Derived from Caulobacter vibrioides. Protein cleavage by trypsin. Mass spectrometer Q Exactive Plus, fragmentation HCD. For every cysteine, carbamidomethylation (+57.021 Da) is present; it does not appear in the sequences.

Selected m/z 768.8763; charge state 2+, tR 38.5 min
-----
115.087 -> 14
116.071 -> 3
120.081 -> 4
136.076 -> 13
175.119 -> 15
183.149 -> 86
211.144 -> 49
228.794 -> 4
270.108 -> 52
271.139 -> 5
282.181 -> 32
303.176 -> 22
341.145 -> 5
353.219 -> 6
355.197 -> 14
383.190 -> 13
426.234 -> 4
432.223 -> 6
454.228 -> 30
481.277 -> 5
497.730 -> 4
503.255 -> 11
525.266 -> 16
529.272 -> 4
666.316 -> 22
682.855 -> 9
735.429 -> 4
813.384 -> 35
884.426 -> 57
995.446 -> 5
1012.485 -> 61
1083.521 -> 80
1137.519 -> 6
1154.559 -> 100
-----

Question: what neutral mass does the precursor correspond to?
1535.738 Da, i.e. (m/z − 1.00728) × 2.

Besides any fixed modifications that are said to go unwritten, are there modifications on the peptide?
The answer is no.

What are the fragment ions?
175.12  y1
303.18  y3
432.22  y4
503.26  y5
666.32  y6
813.38  y7
884.43  y8
1012.49  y9
1083.52  y10
1154.56  y11
682.86  y13 2+
270.11  b3
383.19  b4
454.23  b5
525.27  b6
995.45  y9-NH3
1137.52  y11-NH3
355.20  a4
426.23  a5
183.15  int. PI-CO
211.14  int. PI
271.14  int. AAQ
282.18  int. PIA
353.22  int. PIAA
481.28  int. PIAAQ
120.08  immonium F
136.08  immonium Y

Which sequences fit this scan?
GDPIAAQAFYAEGAR
Certainty: confident